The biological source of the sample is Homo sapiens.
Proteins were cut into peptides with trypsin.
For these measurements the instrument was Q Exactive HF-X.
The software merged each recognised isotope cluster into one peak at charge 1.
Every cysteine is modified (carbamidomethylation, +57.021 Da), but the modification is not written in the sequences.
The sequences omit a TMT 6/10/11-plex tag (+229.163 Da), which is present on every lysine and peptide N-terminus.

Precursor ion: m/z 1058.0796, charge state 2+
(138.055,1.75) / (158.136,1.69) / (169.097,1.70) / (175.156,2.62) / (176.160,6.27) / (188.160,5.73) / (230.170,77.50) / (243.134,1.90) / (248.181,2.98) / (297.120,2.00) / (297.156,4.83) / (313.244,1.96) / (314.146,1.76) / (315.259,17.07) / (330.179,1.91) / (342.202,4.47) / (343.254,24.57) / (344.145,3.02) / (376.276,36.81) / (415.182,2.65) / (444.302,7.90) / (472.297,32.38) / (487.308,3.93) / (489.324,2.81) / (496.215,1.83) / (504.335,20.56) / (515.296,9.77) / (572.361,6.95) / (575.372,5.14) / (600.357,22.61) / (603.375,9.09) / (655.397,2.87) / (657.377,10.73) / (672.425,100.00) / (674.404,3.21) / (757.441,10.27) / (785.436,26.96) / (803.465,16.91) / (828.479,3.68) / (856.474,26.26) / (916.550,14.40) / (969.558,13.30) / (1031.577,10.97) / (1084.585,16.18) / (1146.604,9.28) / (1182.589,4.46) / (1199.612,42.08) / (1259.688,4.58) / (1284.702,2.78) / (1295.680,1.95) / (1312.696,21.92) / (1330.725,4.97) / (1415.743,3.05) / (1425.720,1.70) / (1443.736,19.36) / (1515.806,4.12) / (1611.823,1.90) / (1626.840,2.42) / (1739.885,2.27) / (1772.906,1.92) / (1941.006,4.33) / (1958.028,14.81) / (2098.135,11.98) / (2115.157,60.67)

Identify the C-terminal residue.
Lysine [K].

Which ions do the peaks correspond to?
376.276 [y1], 504.335 [y2], 575.372 [y3], 672.425 [y4], 803.465 [y5], 916.550 [y6], 1031.577 [y7], 1146.604 [y8], 1259.688 [y9], 1330.725 [y10], 1515.806 [y12], 1772.906 [y14], 343.254 [b1], 472.297 [b2], 600.357 [b3], 657.377 [b4], 785.436 [b5], 856.474 [b6], 969.558 [b7], 1084.585 [b8], 1199.612 [b9], 1312.696 [b10], 1443.736 [b11], 1611.823 [b13], 1739.885 [b14], 487.308 [y2-NH3], 655.397 [y4-NH3], 1626.840 [y13-NH3], 1182.589 [b9-NH3], 1295.680 [b10-NH3], 1425.720 [b11-H2O], 315.259 [a1], 444.302 [a2], 572.361 [a3], 757.441 [a5], 828.479 [a6], 1284.702 [a10], 1415.743 [a11], 2115.157 [p], 169.097 [int. PA], 297.156 [int. PAQ], 314.146 [int. QGQ], 344.145 [int. IDD], 415.182 [int. AIDD], 230.170 [whole tag]

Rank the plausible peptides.
- LEQGQAIDDLMPAQK (firm)

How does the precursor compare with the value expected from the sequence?
The m/z should be 1058.0796 in theory, so the error is 0.0 ppm.

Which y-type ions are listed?
y1, y2, y3, y4, y5, y6, y7, y8, y9, y10, y12 and y14.

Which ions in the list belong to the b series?
b1, b2, b3, b4, b5, b6, b7, b8, b9, b10, b11, b13 and b14.

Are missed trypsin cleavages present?
No, none.